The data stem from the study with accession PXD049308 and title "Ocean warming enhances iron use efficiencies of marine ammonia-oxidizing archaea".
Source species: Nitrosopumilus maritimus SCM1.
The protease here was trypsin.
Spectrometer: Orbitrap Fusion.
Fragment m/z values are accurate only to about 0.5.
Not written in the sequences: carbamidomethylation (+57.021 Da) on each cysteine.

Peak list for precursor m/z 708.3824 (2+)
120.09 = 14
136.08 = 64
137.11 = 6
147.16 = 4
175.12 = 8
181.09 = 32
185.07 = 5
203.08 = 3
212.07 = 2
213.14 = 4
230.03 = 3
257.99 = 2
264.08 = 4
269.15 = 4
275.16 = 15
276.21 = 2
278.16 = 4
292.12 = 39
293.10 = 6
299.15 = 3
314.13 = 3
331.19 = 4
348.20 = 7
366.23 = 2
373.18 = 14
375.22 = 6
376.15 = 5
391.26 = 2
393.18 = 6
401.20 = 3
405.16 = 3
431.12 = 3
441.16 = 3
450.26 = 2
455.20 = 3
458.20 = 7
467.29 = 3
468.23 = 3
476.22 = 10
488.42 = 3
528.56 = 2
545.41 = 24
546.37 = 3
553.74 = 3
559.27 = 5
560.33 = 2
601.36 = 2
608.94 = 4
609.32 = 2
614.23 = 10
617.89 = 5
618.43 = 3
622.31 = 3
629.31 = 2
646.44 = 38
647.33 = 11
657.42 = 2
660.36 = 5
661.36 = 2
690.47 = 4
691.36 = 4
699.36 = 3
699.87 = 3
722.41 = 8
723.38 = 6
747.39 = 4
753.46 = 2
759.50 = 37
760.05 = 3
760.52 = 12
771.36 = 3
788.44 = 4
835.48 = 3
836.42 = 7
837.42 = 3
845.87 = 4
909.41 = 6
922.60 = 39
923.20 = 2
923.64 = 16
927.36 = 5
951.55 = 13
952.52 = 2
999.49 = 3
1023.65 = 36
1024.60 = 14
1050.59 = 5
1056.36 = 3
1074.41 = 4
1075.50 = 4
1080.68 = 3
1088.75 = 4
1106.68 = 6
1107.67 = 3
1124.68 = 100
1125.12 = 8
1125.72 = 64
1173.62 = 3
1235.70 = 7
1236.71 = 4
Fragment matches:
y1 175.12
b2-NH3 275.16
b2 292.12
b3-H2O 375.22
b3 393.18
b4-H2O 476.22
y4 488.42
y5 545.41
y5 M+1 546.37
a5 629.31
y6 646.44
y6 M+1 647.33
b5 657.42
b6-NH3 753.46
y7 759.50
y8 922.60
y9 1023.65
y9 M+1 1024.60
y10-H2O 1106.68
y10 1124.68
y11-NH3 1235.70
y11-NH3 M+1 1236.71
Proposed sequence: YQTTYLTGSLIR, almost certain, 99%
Modifications: none
Molecular formula: C64H102N16O20
Error: +3.3 ppm
Intensity explained: 45%
Protein: Regulatory protein ArsR (Nmar_1628, A9A646)
Residues: 189-200
Organism: Nitrosopumilus maritimus
Precursor neutral mass: 1414.750 Da
Order taken from the database: Y1-Q2, S9-I11